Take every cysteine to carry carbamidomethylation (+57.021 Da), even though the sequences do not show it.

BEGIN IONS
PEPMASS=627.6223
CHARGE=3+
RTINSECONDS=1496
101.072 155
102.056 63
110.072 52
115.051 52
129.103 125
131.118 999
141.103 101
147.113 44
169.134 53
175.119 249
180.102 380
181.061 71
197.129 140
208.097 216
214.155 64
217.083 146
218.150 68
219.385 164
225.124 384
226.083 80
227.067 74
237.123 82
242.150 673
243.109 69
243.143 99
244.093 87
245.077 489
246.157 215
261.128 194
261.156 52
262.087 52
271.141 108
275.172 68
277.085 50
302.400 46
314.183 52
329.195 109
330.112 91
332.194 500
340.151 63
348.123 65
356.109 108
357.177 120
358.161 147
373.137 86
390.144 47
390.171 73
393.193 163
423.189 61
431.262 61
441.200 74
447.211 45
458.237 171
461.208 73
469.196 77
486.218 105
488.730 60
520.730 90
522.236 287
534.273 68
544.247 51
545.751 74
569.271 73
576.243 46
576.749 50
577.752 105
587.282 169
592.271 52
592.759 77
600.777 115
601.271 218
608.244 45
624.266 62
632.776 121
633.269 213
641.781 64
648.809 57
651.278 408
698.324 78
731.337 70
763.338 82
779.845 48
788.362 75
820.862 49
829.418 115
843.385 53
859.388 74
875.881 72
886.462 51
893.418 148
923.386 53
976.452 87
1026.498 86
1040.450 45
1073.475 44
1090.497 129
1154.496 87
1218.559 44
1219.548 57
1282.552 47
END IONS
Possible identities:
1) LQDEIQNM[+15.9949]K[+114.0429]EEM[+15.9949]AR, 99%
Mods: oxidation on M8, a diglycine remnant of ubiquitin on K9 and oxidation on M12 | Elemental formula: C74H125N23O30S2 | Theoretical neutral mass: 1879.8404 Da | Mass error: +2.5 ppm | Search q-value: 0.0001 | Protein: Vimentin (VIM, P08670) | Residues: 365-378 | Measured neutral mass: 1879.845 Da | Order not fixed by the main ion series: L1-Q2
Ions assigned: 101.072 (Imm-Q) | 102.056 (Imm-E) | 175.119 (y1+) | 214.155 (a2+) | 225.124 (b2-NH3+) | 242.150 (b2+) | 246.157 (y2+) | 329.195 (y3-CH4SO+) | 330.112 (EM[+15.9949]A-H2O internal) | 340.151 (b3-NH3+) | 348.123 (EM[+15.9949]A internal) | 357.177 (b3+) | 358.161 (DEI internal) | 373.137 (QDE internal) | 390.144 (QNM[+15.9949] internal) | 393.193 (y3+) | 447.211 (y6++) | 458.237 (y4-CH4SO+) | 469.196 (b4-NH3+) | 486.218 (b4+) | 488.730 (y7-CH4SO++) | 520.730 (y7++) | 522.236 (y4+) | 545.751 (y8-CH4SO++) | 577.752 (y8++) | 587.282 (y5-CH4SO+) | 632.776 (y9-H2O++) | 633.269 (y5-H2O+) | 641.781 (y9++) | 651.278 (y5+) | 698.324 (y10++) | 829.418 (y6-CH4SO+) | 875.881 (y13-NH3++) | 893.418 (y6+) | 976.452 (y7-CH4SO+) | 1040.450 (y7+) | 1090.497 (y8-CH4SO+) | 1154.496 (y8+) | 1218.559 (y9-CH4SO+) | 1282.552 (y9+)

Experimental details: The sample analysed here came from Homo sapiens. Sample details: strain: U2OS; material: cells; treatment: MG132 (proteasome inhibitor); dose: 10 µM; time: 4 h; medium: DMEM with 10% fetal bovine serum; extract: diGly (K-ε-GG) antibody enrichment; fraction: pool P2. Protease for the digest: trypsin. These are HCD spectra acquired on Q Exactive.